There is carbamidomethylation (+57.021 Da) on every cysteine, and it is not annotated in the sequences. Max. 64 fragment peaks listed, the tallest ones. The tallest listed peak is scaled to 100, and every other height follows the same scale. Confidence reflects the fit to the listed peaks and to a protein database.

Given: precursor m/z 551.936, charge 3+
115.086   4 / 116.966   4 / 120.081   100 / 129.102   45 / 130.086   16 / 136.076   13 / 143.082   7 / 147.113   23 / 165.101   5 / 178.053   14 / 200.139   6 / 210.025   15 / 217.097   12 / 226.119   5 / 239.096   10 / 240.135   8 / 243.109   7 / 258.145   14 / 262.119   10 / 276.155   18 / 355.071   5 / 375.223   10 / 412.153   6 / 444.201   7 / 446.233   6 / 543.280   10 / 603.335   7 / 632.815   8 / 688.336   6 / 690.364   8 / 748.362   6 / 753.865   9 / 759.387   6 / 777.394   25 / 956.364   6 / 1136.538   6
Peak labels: y1 (147.113); y2 (276.155); y3 (375.223); y5 (603.335); y6 (690.364); y7 (777.394); y10 (1136.538); y11++ (632.815); y13++ (753.865); b2 (262.119); b6 (748.362); y1-H2O (129.102); y1-NH3 (130.086); y2-H2O (258.145); y7-H2O (759.387); y12-NH3++ (688.336); int. NQ (243.109); immonium F (120.081)
Likeliest peptide: FNQKETESSDLVEK (confident)
Modifications: none
Formula: C70H112N18O28
Calculated mass: 1652.7893 Da
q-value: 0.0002

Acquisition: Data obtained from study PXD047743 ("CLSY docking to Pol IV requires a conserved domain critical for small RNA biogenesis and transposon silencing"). The biological material was derived from Arabidopsis thaliana. Recorded for this sample: material: flowers, immunoprecipitated. Proteins were cut into peptides with trypsin. The data come from Q Exactive.